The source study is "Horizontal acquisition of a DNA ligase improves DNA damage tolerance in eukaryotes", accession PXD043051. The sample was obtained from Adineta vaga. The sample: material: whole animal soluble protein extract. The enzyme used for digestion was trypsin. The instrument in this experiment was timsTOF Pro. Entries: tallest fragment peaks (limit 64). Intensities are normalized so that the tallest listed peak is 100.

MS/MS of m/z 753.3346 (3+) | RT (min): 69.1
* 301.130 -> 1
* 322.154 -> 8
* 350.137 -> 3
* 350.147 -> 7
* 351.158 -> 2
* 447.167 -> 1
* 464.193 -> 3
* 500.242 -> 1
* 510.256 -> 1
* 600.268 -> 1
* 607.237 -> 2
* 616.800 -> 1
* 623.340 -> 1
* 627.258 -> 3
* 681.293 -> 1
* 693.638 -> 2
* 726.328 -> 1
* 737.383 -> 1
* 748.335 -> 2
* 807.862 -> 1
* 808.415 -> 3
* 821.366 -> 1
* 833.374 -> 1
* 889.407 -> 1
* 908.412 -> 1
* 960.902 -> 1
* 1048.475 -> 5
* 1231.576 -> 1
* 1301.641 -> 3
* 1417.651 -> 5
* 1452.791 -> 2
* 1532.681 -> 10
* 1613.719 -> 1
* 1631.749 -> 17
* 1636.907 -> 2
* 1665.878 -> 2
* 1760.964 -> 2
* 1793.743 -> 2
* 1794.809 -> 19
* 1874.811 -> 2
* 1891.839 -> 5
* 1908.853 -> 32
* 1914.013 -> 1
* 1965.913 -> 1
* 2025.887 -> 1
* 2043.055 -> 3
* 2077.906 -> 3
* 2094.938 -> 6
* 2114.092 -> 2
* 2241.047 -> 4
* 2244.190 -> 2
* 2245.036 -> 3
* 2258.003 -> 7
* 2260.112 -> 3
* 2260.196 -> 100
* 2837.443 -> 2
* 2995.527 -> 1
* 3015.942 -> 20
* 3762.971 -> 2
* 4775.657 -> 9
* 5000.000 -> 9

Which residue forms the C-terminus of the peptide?
That is lysine (K).

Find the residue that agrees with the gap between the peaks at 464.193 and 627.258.
Spacing 163.065 -> tyrosine (Y), residue mass 163.063.

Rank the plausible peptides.
* YWNYVDDAGNNHWIFESK [99%]

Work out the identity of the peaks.
y16 (1908.853); y15 (1794.809); y14 (1631.749); y13 (1532.681); a2 (322.154); parent (2258.003); b2 (350.147); y17 (2094.938); y16-17 (1891.839); y12 (1417.651); y17-17 (2077.906); b3 (464.193); b4 (627.258); y14-18 (1613.719); b5 (726.328); b3-17 (447.167); y5 (623.340); y4 (510.256); y14-17^2 (807.862); y10 (1231.576)

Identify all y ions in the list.
y4, y5, y10, y12, y13, y14, y15, y16 and y17.